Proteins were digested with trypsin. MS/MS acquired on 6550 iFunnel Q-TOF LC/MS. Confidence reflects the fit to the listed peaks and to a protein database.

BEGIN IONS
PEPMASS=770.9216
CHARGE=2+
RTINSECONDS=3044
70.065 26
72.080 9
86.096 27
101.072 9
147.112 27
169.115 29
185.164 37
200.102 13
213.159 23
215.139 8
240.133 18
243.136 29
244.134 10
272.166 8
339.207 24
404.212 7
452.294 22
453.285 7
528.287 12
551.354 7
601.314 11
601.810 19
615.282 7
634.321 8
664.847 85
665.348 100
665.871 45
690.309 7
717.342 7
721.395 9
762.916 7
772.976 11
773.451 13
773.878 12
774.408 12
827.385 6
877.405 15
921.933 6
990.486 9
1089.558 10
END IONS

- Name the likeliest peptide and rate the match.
  VLPAAVINEMVQEK [firm]

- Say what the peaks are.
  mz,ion
665.348,y12++ iso1
664.847,y12++
185.164,a2
86.096,imm(L/I)
147.112,y1
70.065,imm(P)
213.159,b2
240.133,int(PAA)
877.405,y7
1089.558,y9
72.080,imm(V)
101.072,imm(Q)
990.486,y8
634.321,y5
551.354,b6
404.212,y3